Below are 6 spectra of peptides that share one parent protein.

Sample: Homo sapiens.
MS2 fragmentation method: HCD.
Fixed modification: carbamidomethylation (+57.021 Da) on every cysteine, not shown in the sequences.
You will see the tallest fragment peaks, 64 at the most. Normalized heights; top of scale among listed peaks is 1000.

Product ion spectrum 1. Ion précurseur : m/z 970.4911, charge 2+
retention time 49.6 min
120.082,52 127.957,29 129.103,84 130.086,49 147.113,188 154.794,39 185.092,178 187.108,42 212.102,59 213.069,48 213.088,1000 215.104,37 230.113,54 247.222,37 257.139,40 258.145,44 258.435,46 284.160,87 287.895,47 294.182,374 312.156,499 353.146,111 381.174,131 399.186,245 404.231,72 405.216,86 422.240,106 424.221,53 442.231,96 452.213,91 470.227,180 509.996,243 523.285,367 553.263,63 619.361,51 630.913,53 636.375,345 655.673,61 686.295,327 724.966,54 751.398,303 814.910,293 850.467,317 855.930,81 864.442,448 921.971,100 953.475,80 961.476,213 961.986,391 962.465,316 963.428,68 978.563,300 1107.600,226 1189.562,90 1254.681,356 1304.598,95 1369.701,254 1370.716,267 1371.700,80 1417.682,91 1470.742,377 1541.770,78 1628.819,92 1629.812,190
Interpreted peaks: y_1 (147.113), y_2 (294.182), y_3 (422.240), y_4 (523.285), y_5 (636.375), y_6 (751.398), y_7 (850.467), y_8 (978.563), y_9 (1107.600), y_10 (1254.681), y_11 (1369.701), y_12 (1470.742), y_13 (1541.770), y_14 (1628.819), y_14^2 (814.910), y_15^2 (864.442), y_16^2 (921.971), b_2 (213.088), b_3 (312.156), b_4 (399.186), b_5 (470.227), b_7 (686.295), b_11 (1189.562), b_12 (1304.598), b_13 (1417.682), y_1-H2O (129.103), y_1-NH3 (130.086), y_3-H2O (404.231), y_3-NH3 (405.216), y_15-NH3^2 (855.930), b_4-H2O (381.174), b_5-H2O (452.213), b_6-H2O (553.263), a_2 (185.092), a_3 (284.160), a_5 (442.231), parent-H2O^2 (961.476), parent-NH3^2 (961.986), internal VS (187.108), internal TQ-H2O (212.102), internal DV (215.104), internal TQ (230.113), internal EK (258.145), imm(F) (120.082), y_11 M+1 (1370.716)
Proposed peptides:
- PDVSATDFEKVDLTQFK: 99%

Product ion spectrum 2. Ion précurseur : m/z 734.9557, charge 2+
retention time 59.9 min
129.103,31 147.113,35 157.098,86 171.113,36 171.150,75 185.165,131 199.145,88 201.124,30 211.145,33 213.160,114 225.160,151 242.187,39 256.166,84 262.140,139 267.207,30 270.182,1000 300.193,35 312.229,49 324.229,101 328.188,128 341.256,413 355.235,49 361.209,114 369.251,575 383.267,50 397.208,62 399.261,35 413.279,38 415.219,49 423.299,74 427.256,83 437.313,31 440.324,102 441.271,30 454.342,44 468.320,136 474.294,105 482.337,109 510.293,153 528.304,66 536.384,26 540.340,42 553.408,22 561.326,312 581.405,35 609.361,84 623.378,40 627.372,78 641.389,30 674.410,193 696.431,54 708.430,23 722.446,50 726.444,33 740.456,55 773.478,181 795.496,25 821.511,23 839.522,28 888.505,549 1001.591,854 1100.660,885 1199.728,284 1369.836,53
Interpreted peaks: y_1 (147.113), y_2 (262.140), y_3 (361.209), y_4 (474.294), y_5 (561.326), y_6 (674.410), y_7 (773.478), y_8 (888.505), y_9 (1001.591), y_10 (1100.660), y_11 (1199.728), y_13 (1369.836), b_2 (157.098), b_3 (270.182), b_4 (369.251), b_5 (468.320), b_6 (581.405), b_7 (696.431), b_8 (795.496), a_2 (129.103), a_3 (242.187), a_4 (341.256), a_5 (440.324), a_6 (553.408), parent-NH3^2 (726.444), internal GL (171.113), internal VV-CO (171.150), internal LV-CO (185.165), internal VV (199.145), internal IS (201.124), internal LV (213.160), internal VIS (300.193), internal LVV (312.229), internal VLD (328.188), internal VISL (413.279), internal DVIS (415.219), internal VVLD (427.256), internal LDVI (441.271)
Proposed peptides:
- VGLVVLDVISLVDK: 99%

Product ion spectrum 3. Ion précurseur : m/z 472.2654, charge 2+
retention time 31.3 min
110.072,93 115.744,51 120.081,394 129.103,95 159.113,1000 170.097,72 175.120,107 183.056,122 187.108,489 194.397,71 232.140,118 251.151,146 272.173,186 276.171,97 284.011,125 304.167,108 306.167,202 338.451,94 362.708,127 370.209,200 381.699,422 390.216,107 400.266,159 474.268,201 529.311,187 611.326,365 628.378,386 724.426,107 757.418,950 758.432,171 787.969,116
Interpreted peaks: y_1 (175.120), y_2 (272.173), y_3 (400.266), y_4 (529.311), y_5 (628.378), y_6 (757.418), b_2 (187.108), y_6-H2O^2 (370.209), a_2 (159.113)
Proposed peptides:
- SVEVEKPR: 99%

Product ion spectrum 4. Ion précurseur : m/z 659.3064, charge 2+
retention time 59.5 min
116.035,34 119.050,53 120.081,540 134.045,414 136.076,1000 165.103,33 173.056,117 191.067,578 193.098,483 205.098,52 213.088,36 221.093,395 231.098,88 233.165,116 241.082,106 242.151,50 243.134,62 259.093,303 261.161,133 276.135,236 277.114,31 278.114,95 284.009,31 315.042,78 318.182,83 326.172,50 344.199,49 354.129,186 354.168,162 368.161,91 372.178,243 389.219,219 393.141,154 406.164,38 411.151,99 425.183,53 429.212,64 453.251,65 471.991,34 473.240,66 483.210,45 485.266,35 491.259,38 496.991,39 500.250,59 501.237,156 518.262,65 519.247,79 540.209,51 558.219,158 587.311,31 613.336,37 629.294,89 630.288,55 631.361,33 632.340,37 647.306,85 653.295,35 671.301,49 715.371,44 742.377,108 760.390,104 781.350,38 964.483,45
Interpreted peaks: y_1 (134.045), y_2 (191.067), y_3 (354.129), y_4 (411.151), y_5 (558.219), y_6 (671.301), b_2 (259.093), b_3 (372.178), b_4 (519.247), b_5 (647.306), b_6 (760.390), b_8 (964.483), y_1-H2O (116.035), y_2-H2O (173.056), y_4-H2O (393.141), y_5-H2O (540.209), y_6-H2O (653.295), y_7-H2O (781.350), b_2-H2O (241.082), b_3-H2O (354.168), b_4-H2O (501.237), b_5-H2O (629.294), b_5-NH3 (630.288), b_6-H2O (742.377), a_2 (231.098), internal GY-CO (193.098), internal FG (205.098), internal GY (221.093), internal LF-CO (233.165), internal QL (242.151), internal EL (243.134), internal LF (261.161), internal FQ (276.135), internal GYG (278.114), internal LFG (318.182), internal FGY (368.161), internal LFQ (389.219), internal FGYG (425.183), internal ELFQ (518.262), imm(F) (120.081), imm(Y) (136.076)
Proposed peptides:
- EELFQLFGYGD: 99%

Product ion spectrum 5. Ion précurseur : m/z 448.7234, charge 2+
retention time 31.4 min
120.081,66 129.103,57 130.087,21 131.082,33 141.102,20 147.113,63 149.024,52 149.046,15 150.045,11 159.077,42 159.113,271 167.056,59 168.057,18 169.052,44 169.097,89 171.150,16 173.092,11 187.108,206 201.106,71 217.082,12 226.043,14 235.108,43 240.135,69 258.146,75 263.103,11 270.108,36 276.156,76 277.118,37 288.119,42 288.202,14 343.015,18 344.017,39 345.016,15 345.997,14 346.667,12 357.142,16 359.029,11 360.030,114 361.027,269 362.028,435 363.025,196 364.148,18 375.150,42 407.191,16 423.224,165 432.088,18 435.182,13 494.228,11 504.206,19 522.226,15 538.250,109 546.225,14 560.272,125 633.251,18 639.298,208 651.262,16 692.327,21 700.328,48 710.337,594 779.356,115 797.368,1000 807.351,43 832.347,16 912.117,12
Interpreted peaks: y_1 (147.113), y_2 (276.156), y_3 (423.224), y_4 (538.250), y_5 (639.298), y_6 (710.337), y_7 (797.368), b_2 (187.108), b_3 (258.146), y_1-H2O (129.103), y_1-NH3 (130.087), y_6-H2O (692.327), y_6-H2O^2 (346.667), y_7-H2O (779.356), b_2-H2O (169.097), b_3-H2O (240.135), a_2 (159.113), internal SA-CO (131.082), internal SA (159.077), internal AT (173.092), internal TD (217.082), internal DF-CO (235.108), internal DF (263.103), internal ATD-H2O (270.108), internal FE (277.118), internal ATD (288.119), internal TDF (364.148), internal SATD (375.150), imm(F) (120.081)
Proposed peptides:
- VSATDFEK: 99%

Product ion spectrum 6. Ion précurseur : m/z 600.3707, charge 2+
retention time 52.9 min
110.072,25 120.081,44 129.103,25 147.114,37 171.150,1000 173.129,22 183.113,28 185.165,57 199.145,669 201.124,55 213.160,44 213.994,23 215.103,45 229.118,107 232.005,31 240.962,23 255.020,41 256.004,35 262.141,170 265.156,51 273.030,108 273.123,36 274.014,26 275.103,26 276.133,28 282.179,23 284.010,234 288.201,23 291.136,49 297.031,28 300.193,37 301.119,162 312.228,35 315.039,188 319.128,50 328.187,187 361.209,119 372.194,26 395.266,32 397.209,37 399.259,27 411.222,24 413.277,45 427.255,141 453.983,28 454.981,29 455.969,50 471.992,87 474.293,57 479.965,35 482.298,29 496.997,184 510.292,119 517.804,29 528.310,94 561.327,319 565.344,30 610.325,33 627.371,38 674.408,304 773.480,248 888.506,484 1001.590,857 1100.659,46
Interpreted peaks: y_1 (147.114), y_2 (262.141), y_3 (361.209), y_4 (474.293), y_5 (561.327), y_6 (674.408), y_7 (773.480), y_8 (888.506), y_9 (1001.590), y_10 (1100.659), b_2 (199.145), b_3 (312.228), b_4 (427.255), y_1-H2O (129.103), a_2 (171.150), a_4 (399.259), internal IS-CO (173.129), internal IS-H2O (183.113), internal VL-CO (185.165), internal IS (201.124), internal VL (213.160), internal DV (215.103), internal LD (229.118), internal VIS-H2O (282.179), internal VIS (300.193), internal VLD (328.187), internal VISL (413.277)
Proposed peptides:
- VVLDVISLVDK: 99%

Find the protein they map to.
Ketohexokinase (KHK, P50053).

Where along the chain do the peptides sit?
VGLVVLDVISLVDK (9-22), VVLDVISLVDK (12-22), PDVSATDFEKVDLTQFK (118-134), VSATDFEK (120-127), SVEVEKPR (169-176), EELFQLFGYGD (177-187).

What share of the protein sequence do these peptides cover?
17% of the protein: 50 of 298 residues.